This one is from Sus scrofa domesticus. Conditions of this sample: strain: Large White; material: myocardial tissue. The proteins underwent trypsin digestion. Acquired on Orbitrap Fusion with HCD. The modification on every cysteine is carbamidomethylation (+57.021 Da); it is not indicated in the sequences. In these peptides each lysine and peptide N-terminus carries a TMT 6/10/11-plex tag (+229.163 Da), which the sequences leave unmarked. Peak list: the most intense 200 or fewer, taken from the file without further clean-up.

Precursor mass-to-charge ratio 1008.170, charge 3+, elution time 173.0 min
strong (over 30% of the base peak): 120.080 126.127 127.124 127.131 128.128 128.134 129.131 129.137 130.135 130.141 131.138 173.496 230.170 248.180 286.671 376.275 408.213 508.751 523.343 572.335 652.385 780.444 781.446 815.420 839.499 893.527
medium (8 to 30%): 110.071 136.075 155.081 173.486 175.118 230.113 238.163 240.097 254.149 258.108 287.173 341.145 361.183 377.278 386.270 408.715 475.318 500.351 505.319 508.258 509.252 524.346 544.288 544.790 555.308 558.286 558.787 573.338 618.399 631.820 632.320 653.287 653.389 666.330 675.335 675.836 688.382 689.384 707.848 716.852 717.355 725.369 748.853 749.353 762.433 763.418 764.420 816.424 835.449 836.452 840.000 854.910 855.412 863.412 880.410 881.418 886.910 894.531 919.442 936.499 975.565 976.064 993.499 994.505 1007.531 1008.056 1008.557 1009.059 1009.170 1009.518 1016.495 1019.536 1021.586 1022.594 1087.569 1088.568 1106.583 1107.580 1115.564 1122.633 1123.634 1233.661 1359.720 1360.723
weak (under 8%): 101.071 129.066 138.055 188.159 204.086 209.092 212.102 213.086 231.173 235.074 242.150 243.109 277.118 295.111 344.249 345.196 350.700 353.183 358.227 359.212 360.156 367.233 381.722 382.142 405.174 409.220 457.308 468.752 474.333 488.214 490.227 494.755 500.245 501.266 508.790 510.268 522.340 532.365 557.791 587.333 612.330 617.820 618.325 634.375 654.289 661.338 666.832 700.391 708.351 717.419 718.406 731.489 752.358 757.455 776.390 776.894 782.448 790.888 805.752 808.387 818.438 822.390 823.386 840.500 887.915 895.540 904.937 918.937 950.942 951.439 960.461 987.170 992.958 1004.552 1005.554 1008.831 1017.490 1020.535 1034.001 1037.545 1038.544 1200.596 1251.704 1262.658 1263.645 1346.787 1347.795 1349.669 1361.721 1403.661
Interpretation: RADGAN(deam)SNVFSM(ox)FEQTQIQEFK, confident
Mods: deamidation on N6 and oxidation on M12
Elemental formula: C126[13C]8H206N32[15N]2O43S
Explained intensity: 63%
Cleavages seen: 19 of 21
From protein: MYL2 (MYL2, Q8MHY0)
Protein positions: 9-30
Explained peaks:
376.28: y_1
523.34: y_2
652.39: y_3
780.44: y_4
893.53: y_5
1021.59: y_6
1122.63: y_7
386.27: b_1
457.31: b_2
572.34: b_3
286.67: b_3++
700.39: b_5
350.70: b_5++
815.42: b_6
408.21: b_6++
1016.50: b_8
508.75: b_8++
1115.56: b_9
558.29: b_9++
631.82: b_10++
1349.67: b_11
675.34: b_11++
748.85: b_12++
822.39: b_13++
886.91: b_14++
950.94: b_15++
634.38: y_3-H2O
762.43: y_4-H2O
763.42: y_4-NH3
381.72: y_4-H2O++
1004.55: y_6-NH3
1233.66: y_8-NH3
555.31: b_3-NH3
612.33: b_4-NH3
666.33: b_11-H2O++
1087.57: a_9
129.07: internal-GA
212.10: internal-QT-H2O
230.11: internal-QT
235.07: internal-SM(ox)
240.10: internal-EQ-H2O
242.15: internal-QI
258.11: internal-EQ
277.12: internal-FE
295.11: internal-M(ox)F
361.18: internal-NVF
382.14: internal-FSM(ox)
405.17: internal-FEQ
101.07: Imm-Q
120.08: Imm-F
230.17: cleaved tag
126.13: reporter
127.12: reporter
127.13: reporter
128.13: reporter
128.13: reporter
129.13: reporter
129.14: reporter
130.14: reporter
130.14: reporter
131.14: reporter
231.17: cleaved tag iso1
287.17: b_3++ iso1
377.28: y_1 iso1
408.72: b_6++ iso1
409.22: b_6++ iso2
509.25: b_8++ iso1
524.35: y_2 iso1
558.79: b_9++ iso1
573.34: b_3 iso1
632.32: b_10++ iso1
653.39: y_3 iso1
666.83: b_11-H2O++ iso1
675.84: b_11++ iso1
749.35: b_12++ iso1
764.42: y_4-NH3 iso1
781.45: y_4 iso1
782.45: y_4 iso2
816.42: b_6 iso1
894.53: y_5 iso1
895.54: y_5 iso2
951.44: b_15++ iso1
1005.55: y_6-NH3 iso1
1017.49: b_8 iso1
1022.59: y_6 iso1
1088.57: a_9 iso1
1123.63: y_7 iso1